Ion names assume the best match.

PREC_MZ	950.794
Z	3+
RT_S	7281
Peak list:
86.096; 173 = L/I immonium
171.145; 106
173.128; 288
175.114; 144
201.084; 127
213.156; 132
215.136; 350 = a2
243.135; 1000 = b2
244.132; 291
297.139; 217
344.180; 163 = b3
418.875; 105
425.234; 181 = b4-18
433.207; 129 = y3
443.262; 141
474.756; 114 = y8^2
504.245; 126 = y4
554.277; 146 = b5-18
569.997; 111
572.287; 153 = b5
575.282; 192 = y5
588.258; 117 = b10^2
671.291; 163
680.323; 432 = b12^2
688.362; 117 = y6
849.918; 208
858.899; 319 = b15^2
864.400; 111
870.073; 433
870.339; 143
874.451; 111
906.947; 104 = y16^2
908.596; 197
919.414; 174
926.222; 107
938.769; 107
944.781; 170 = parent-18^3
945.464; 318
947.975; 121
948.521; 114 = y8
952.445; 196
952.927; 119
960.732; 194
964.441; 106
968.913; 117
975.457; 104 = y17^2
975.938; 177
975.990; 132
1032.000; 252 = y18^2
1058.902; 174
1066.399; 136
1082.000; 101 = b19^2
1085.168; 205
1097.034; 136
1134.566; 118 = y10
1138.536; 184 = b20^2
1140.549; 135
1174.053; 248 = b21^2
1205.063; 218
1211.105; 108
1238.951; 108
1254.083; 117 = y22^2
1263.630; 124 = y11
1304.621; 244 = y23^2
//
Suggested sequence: LETVESELHDIAVEEGEFLLAAEER, carrying a sodium ion in place of a proton (+21.982 Da) at an undetermined site
Chance of being right: 90%

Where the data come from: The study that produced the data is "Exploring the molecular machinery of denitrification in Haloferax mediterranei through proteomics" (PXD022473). The material is from Haloferax mediterranei ATCC 33500. Experimental condition: strain: R-4 (ATCC 33500); material: membrane fraction (detergent micelles); genotype: wild type; treatment: anaerobic with 50 mM nitrate (denitrifying); time: 6 days anaerobic incubation; medium: 20% salt water with 0.5% yeast extract; extract: Triton X-100 solubilised membrane proteins; method: reversed-phase peptide LC, positive ESI QTOF, Auto MS/MS. Cleaved with trypsin. Fragment ions were generated by CID.